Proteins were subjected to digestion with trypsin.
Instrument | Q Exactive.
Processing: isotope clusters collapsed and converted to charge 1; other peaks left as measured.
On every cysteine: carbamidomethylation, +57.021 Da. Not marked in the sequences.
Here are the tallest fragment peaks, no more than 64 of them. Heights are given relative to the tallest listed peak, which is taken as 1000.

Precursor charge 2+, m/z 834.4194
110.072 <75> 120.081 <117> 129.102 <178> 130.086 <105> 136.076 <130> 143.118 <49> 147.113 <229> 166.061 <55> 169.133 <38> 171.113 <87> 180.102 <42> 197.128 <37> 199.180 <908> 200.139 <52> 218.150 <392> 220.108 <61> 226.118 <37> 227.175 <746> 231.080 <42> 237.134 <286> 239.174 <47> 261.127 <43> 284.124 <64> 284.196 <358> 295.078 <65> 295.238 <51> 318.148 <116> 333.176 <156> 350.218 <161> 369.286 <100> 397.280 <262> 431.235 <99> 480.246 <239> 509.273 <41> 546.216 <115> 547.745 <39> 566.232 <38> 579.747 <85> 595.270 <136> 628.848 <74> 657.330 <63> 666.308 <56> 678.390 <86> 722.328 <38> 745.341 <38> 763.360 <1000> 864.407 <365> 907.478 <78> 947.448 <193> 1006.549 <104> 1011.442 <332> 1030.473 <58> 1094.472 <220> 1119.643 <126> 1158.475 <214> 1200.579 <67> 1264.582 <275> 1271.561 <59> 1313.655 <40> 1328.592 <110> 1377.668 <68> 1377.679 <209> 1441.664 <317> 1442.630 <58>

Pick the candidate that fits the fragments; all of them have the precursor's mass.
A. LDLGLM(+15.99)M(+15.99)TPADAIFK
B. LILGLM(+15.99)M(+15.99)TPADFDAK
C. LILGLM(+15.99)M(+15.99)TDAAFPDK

B, that is, LILGLM(+15.99)M(+15.99)TPADFDAK.

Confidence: 99%
Ion assignments: 147.113 (y1), 218.150 (y2), 333.176 (y3), 480.246 (y4), 595.270 (y5), 666.308 (y6), 763.360 (y7), 864.407 (y8), 1011.442 (y9), 1158.475 (y10), 579.747 (y10++), 1271.561 (y11), 1328.592 (y12), 1441.664 (y13), 227.175 (b2), 397.280 (b4), 129.102 (y1-H2O), 130.086 (y1-NH3), 200.139 (y2-H2O), 947.448 (y9-CH4SO), 547.745 (y10-CH4SO++), 1264.582 (y12-CH4SO), 1377.668 (y13-CH4SO), 199.180 (a2), 369.286 (a4), 143.118 (int. LG-CO), 171.113 (int. LG), 261.127 (int. LM(+15.99)), 284.124 (int. PAD), 284.196 (int. ILG), 295.078 (int. M(+15.99)M(+15.99)), 318.148 (int. GLM(+15.99)), 431.235 (int. LGLM(+15.99)), 546.216 (int. PADFD), 120.081 (imm. F)